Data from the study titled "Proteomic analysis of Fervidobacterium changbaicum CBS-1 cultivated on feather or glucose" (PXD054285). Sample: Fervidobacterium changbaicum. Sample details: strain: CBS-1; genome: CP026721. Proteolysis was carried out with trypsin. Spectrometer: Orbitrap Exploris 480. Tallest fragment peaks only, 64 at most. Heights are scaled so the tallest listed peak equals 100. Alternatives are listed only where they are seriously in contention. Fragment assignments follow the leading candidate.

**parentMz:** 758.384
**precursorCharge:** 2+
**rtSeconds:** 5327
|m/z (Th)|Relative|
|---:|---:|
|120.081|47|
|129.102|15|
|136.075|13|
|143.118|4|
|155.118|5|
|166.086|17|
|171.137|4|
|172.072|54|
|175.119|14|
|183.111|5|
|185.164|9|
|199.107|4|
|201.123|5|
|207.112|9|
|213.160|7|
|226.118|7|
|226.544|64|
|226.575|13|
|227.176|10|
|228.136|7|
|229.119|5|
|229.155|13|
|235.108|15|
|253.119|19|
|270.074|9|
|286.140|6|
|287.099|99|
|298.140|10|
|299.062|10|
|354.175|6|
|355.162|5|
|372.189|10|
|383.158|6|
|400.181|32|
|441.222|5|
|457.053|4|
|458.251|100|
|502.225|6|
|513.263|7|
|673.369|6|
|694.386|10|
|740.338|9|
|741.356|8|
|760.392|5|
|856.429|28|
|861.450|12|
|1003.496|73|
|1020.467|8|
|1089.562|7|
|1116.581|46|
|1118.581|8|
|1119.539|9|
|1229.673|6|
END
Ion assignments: 175.119 (y_1 +R), 458.251 (y_3 +PW), 856.429 (y_7), 1003.496 (y_8 +F), 1116.581 (y_9 +I), 1229.673 (y_10 +I), 172.072 (b_2 +NG), 287.099 (b_3 +D), 400.181 (b_4 +I), 513.263 (b_5 +I), 441.222 (y_3-17), 740.338 (y_6-17), 270.074 (b_3-17), 383.158 (b_4-17), 372.189 (a_4), 201.123 (int(DI-28)), 227.176 (int(II)), 229.119 (int(DI)), 286.140 (int(GDI)), 120.081 (Imm-F)
Best candidate: NGDIIFVPSDPWR 99%
PTMs: none; Monoisotopic mass: 1514.7518 Da; Share of listed intensity explained: 62%; Bond coverage: 7 of 12; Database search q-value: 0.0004; Protein: Polysaccharide export protein (CBS1_08485, A0ABX5QT95); Observed mass: 1514.753 Da; Residues the ladder does not order: N1-G2, V7-D10, P11-W12